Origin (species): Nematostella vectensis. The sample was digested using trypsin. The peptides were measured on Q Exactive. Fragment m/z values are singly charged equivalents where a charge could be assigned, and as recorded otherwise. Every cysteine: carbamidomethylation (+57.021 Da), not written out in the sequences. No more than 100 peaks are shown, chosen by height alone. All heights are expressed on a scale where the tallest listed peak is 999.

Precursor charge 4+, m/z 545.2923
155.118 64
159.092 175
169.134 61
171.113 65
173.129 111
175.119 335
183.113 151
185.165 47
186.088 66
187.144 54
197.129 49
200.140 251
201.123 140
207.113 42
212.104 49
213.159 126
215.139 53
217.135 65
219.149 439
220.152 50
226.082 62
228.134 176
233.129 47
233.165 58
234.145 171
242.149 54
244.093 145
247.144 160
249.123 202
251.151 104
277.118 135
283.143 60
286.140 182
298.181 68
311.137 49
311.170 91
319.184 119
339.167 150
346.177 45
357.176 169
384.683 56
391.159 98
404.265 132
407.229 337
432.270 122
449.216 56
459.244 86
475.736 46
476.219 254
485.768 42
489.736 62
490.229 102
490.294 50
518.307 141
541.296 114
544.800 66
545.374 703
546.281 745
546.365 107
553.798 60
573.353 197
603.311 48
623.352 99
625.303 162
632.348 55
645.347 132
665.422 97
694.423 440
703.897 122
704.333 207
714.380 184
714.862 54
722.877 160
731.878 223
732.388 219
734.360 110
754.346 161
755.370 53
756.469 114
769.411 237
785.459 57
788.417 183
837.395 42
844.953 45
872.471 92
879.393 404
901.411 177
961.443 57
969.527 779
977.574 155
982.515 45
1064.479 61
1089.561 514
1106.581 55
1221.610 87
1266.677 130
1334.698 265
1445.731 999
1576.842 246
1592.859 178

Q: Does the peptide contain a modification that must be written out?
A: No, none to report.

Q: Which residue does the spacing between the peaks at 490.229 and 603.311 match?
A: The gap comes to 113.082. The residue that fits is leucine or isoleucine (L/I), residue mass 113.084.

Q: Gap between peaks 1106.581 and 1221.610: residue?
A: gap=115.029; residue=aspartate (D); residue mass=115.027

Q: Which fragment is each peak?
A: 175.119 [y1] | 459.244 [y3] | 645.347 [y5] | 872.471 [y7] | 969.527 [y8] | 1106.581 [y9] | 553.798 [y9++] | 1221.610 [y10] | 1334.698 [y11] | 731.878 [y12++] | 788.417 [y13++] | 844.953 [y14++] | 247.144 [b2] | 490.229 [b4] | 603.311 [b5] | 1089.561 [y9-NH3] | 1445.731 [y12-NH3] | 722.877 [y12-H2O++] | 219.149 [a2] | 339.167 [int(ENL-H2O)] | 357.176 [int(ENL)] | 391.159 [int(FEN)] | 220.152 [a2 isotope]

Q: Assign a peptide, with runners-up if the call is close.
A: VFENLIQLDHPNIVSFHR [99%]

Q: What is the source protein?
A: Nuclear receptor-binding protein homolog (NEMVEDRAFT_v1g237308, A7SJJ9), residues 89 to 106.

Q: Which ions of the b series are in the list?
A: b2, b4 and b5.

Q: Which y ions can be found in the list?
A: y1, y3, y5, y7, y8, y9, y10, y11, y12, y13 and y14.